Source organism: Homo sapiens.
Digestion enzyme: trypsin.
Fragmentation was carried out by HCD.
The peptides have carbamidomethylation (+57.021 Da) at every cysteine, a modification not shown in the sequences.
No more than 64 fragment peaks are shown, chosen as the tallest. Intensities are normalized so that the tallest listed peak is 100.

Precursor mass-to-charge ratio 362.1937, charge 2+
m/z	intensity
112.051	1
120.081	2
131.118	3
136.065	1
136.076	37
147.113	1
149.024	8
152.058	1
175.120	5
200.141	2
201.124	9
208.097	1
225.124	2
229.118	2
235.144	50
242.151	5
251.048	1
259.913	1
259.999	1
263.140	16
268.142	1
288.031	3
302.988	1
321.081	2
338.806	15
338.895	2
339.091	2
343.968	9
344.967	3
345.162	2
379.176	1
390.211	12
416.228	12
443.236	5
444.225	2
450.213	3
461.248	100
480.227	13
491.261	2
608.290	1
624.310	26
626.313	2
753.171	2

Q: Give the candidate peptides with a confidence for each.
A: VYASQR [90%]

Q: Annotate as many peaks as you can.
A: {"Y immonium": 136.076, "y1+": 175.120, "a2+": 235.144, "b2+": 263.140, "y3+": 390.211, "y4-H2O+": 443.236, "y4-NH3+": 444.225, "y4+": 461.248, "y5+": 624.310}